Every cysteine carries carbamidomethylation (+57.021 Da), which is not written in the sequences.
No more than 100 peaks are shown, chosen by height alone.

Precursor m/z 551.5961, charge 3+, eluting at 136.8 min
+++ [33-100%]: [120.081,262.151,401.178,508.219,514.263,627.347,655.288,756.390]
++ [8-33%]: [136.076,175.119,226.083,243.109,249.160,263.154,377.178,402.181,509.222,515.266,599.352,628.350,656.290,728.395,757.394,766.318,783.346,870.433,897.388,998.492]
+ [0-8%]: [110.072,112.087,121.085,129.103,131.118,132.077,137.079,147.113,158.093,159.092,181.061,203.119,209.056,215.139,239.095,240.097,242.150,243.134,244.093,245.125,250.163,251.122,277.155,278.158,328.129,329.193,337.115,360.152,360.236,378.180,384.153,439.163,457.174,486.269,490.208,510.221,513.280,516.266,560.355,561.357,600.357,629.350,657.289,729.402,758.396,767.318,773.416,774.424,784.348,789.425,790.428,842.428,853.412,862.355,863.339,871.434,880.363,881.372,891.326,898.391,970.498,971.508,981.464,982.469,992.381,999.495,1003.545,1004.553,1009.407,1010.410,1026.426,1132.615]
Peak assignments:
ion	m/z
y1	175.12
y2	262.15
y3	377.18
y4	508.22
y5	655.29
y6	783.35
y7	897.39
y8	1026.43
b3	401.18
b4	514.26
b5	627.35
b6	756.39
b7	870.43
b8	998.49
y1-NH3	158.09
y2-NH3	245.13
y3-NH3	360.15
y4-H2O	490.21
y6-NH3	766.32
y7-NH3	880.36
y8-NH3	1009.41
b3-NH3	384.15
b7-NH3	853.41
b8-NH3	981.46
a4	486.27
a5	599.35
a6	728.40
a8	970.50
int LE-CO	215.14
int EN-H2O	226.08
int NQ	243.11
int LE	243.13
int EN	244.09
imm R-NH3	112.09
imm F	120.08
imm F isotope	121.09
y2 isotope	263.15
y3 isotope	378.18
b3 isotope	402.18
y4 isotope	509.22
y4 2nd isotope	510.22
b4 isotope	515.27
b4 2nd isotope	516.27
a5 isotope	600.36
b5 isotope	628.35
b5 2nd isotope	629.35
y5 isotope	656.29
y5 2nd isotope	657.29
a6 isotope	729.40
b6 isotope	757.39
b6 2nd isotope	758.40
y6-NH3 isotope	767.32
y6 isotope	784.35
b7 isotope	871.43
y7-NH3 isotope	881.37
y7 isotope	898.39
a8 isotope	971.51
b8-NH3 isotope	982.47
b8 isotope	999.50
y8-NH3 isotope	1010.41
First choice: REDILENQFMDSR
Conf.: confident
PTMs: none
Chemical formula: C68H109N21O25S
Intensity explained: 83%
Bond coverage: 10 of 12
Protein match: Glutathione S-transferase Mu 2 (GSTM2, P28161)
Position in protein: 96-108

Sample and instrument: Organism of origin: Homo sapiens. Conditions of this sample: strain: HEK293T; material: cells; method: Q Exactive, data-dependent MS/MS. The peptide ions were fragmented by HCD.